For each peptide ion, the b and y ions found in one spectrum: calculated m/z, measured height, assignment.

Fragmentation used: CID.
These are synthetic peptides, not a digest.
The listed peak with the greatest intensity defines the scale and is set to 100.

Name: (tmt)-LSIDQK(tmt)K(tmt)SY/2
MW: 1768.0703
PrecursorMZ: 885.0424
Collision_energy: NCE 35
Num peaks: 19
343.254 13 b1
430.286 12 b2
543.370 6 b3
556.347 83 y5++
572.361 4 b6++
613.861 7 y6++
626.371 14 y3
658.397 100 b4
670.403 7 y7++
713.919 23 y8++
750.990 44 b7++
786.456 7 b5
794.505 33 b8++
983.629 9 y4
1111.688 77 y5
1143.714 8 b6
1226.714 19 y6
1339.799 9 y7
1426.831 20 y8

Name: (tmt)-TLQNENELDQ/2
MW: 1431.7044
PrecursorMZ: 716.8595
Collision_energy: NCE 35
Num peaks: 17
262.103 39 y2
331.218 4 b1
375.187 20 y3
444.302 10 b2
504.230 7 y4
572.361 33 b3
618.273 17 y5
686.403 25 b4
747.316 4 y6
815.446 37 b5
861.358 13 y7
929.489 17 b6
989.417 3 y8
1058.532 56 b7
1102.501 3 y9
1171.616 100 b8
1286.643 63 b9

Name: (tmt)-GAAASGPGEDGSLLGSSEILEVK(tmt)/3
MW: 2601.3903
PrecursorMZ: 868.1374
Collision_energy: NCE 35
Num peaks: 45
287.192 2 b1
358.229 4 b2
359.239 4 y4++
376.276 100 y1
415.781 4 y5++
429.266 9 b3
475.344 50 y2
500.303 14 b4
523.818 9 y7++
567.334 2 y8++
587.335 25 b5
604.387 41 y3
644.357 12 b6
652.387 7 y10++
717.471 48 y4
741.409 5 b7
752.445 16 y12++
780.956 14 y13++
798.431 18 b8
830.555 36 y5
838.469 86 y14++
902.991 7 y15++
927.473 23 b9
931.501 11 y16++
959.597 12 y6
980.028 5 y17++
1008.539 4 y18++
1042.500 9 b10
1046.630 23 y7
1052.055 5 y19++
1087.573 2 y20++
1099.522 11 b11
1123.092 4 y21++
1133.661 11 y8
1158.610 5 y22++
1186.554 9 b12
1190.683 11 y9
1299.638 9 b13
1303.767 7 y10
1412.722 18 b14
1416.851 2 y11
1469.743 5 b15
1556.775 4 b16
1560.905 4 y13
1772.850 2 b18

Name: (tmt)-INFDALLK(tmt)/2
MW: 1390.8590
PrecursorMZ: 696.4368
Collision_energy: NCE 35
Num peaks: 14
343.254 20 b1
376.276 33 y1
457.297 15 b2
489.360 26 y2
602.444 14 y3
604.366 11 b3
673.481 100 y4
719.393 96 b4
788.508 20 y5
790.430 18 b5
903.514 29 b6
935.576 16 y6
1016.598 25 b7
1049.619 48 y7

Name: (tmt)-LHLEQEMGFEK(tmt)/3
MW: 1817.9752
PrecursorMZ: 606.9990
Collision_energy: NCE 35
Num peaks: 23
240.660 1 b2++
326.697 2 y3++
343.254 1 b1
361.724 4 b4++
376.276 22 y1
420.728 5 y5++
425.753 20 b5++
480.313 6 b2
490.274 100 b6++
505.318 38 y2
549.279 3 y7++
555.794 30 b7++
584.305 32 b8++
593.397 5 b3
652.387 22 y3
657.839 13 b9++
709.408 57 y4
722.440 40 b4
840.449 15 y5
850.498 3 b5
969.491 3 y6
979.541 5 b6
1167.603 1 b8

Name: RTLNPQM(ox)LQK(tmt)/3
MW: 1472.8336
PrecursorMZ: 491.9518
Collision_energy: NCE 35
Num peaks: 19
243.145 8 b4++
252.671 12 y2++
258.156 8 b2
309.213 12 y3++
355.701 12 b6++
371.240 12 b3
376.276 92 y1
382.731 23 y4++
429.219 100 b7++
446.760 8 y5++
485.283 88 b4
504.334 54 y2
549.790 73 b9++
552.308 8 y7++
617.418 38 y3
659.374 15 y9++
710.394 12 b6
764.454 12 y4
857.430 8 b7

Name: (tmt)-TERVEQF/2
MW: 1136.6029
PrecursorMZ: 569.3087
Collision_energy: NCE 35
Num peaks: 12
166.086 3 y1
294.145 10 y2
358.219 8 b4++
404.203 4 y6++
423.187 100 y3
460.260 1 b2
486.769 93 b6++
522.256 2 y4
616.362 10 b3
715.430 9 b4
844.473 26 b5
972.531 8 b6